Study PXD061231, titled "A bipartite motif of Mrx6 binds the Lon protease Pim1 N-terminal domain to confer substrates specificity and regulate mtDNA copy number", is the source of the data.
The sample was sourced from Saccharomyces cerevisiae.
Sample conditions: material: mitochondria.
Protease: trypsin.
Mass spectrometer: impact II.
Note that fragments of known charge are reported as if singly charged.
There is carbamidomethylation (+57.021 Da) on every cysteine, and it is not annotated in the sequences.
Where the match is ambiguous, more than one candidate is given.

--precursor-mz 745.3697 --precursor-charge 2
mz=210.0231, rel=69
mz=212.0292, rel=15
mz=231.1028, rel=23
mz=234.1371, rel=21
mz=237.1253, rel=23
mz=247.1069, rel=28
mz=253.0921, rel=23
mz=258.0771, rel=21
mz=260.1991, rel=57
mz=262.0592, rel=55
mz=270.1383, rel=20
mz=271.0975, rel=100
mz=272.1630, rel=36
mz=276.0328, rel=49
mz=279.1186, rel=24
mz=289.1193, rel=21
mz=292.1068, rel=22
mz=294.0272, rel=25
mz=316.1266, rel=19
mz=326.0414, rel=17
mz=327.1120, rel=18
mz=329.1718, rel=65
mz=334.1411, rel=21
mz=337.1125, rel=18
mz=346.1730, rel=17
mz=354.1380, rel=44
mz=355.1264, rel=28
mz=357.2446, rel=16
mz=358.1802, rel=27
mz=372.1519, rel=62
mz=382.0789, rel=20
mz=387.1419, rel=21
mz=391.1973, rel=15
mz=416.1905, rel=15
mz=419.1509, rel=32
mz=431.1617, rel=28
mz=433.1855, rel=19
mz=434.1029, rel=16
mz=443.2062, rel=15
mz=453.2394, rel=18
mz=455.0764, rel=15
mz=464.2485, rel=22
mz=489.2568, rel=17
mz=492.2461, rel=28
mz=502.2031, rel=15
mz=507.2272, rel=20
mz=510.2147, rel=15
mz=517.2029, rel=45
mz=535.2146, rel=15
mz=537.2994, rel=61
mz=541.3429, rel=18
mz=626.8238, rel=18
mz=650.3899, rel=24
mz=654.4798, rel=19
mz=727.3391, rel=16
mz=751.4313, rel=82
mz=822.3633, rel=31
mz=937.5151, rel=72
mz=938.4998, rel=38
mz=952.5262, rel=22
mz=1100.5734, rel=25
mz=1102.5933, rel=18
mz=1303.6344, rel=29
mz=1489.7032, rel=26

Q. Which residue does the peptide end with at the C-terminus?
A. Residue: lysine (K).

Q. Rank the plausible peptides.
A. NSSTYWTLNYLK (99%)

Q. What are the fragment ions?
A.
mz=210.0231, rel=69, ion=none
mz=212.0292, rel=15, ion=none
mz=231.1028, rel=23, ion=none
mz=234.1371, rel=21, ion=none
mz=237.1253, rel=23, ion=none
mz=247.1069, rel=28, ion=none
mz=253.0921, rel=23, ion=none
mz=258.0771, rel=21, ion=none
mz=260.1991, rel=57, ion=y_2
mz=262.0592, rel=55, ion=none
mz=270.1383, rel=20, ion=none
mz=271.0975, rel=100, ion=none
mz=272.1630, rel=36, ion=none
mz=276.0328, rel=49, ion=none
mz=279.1186, rel=24, ion=none
mz=289.1193, rel=21, ion=b_3
mz=292.1068, rel=22, ion=none
mz=294.0272, rel=25, ion=none
mz=316.1266, rel=19, ion=none
mz=326.0414, rel=17, ion=none
mz=327.1120, rel=18, ion=none
mz=329.1718, rel=65, ion=none
mz=334.1411, rel=21, ion=none
mz=337.1125, rel=18, ion=none
mz=346.1730, rel=17, ion=none
mz=354.1380, rel=44, ion=none
mz=355.1264, rel=28, ion=none
mz=357.2446, rel=16, ion=none
mz=358.1802, rel=27, ion=none
mz=372.1519, rel=62, ion=b_4-H2O
mz=382.0789, rel=20, ion=none
mz=387.1419, rel=21, ion=none
mz=391.1973, rel=15, ion=internal LNY
mz=416.1905, rel=15, ion=none
mz=419.1509, rel=32, ion=none
mz=431.1617, rel=28, ion=none
mz=433.1855, rel=19, ion=none
mz=434.1029, rel=16, ion=none
mz=443.2062, rel=15, ion=none
mz=453.2394, rel=18, ion=none
mz=455.0764, rel=15, ion=none
mz=464.2485, rel=22, ion=none
mz=489.2568, rel=17, ion=none
mz=492.2461, rel=28, ion=internal TLNY
mz=502.2031, rel=15, ion=none
mz=507.2272, rel=20, ion=none
mz=510.2147, rel=15, ion=none
mz=517.2029, rel=45, ion=none
mz=535.2146, rel=15, ion=b_5-H2O
mz=537.2994, rel=61, ion=y_4
mz=541.3429, rel=18, ion=none
mz=626.8238, rel=18, ion=none
mz=650.3899, rel=24, ion=y_5
mz=654.4798, rel=19, ion=none
mz=727.3391, rel=16, ion=none
mz=751.4313, rel=82, ion=y_6
mz=822.3633, rel=31, ion=none
mz=937.5151, rel=72, ion=y_7
mz=938.4998, rel=38, ion=none
mz=952.5262, rel=22, ion=none
mz=1100.5734, rel=25, ion=y_8
mz=1102.5933, rel=18, ion=none
mz=1303.6344, rel=29, ion=none
mz=1489.7032, rel=26, ion=none

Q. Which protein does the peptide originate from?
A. Exoribonuclease II, mitochondrial (DSS1, P39112), residues 884 to 895.

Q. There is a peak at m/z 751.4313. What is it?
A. The ion at m/z 751.4313 is y_6, corresponding to the last 6 residues (TLNYLK), charge 1+.

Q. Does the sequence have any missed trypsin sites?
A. Missed sites: 0.

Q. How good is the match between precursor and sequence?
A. That is an error of 0.0 ppm, since the calculated m/z is 745.3697.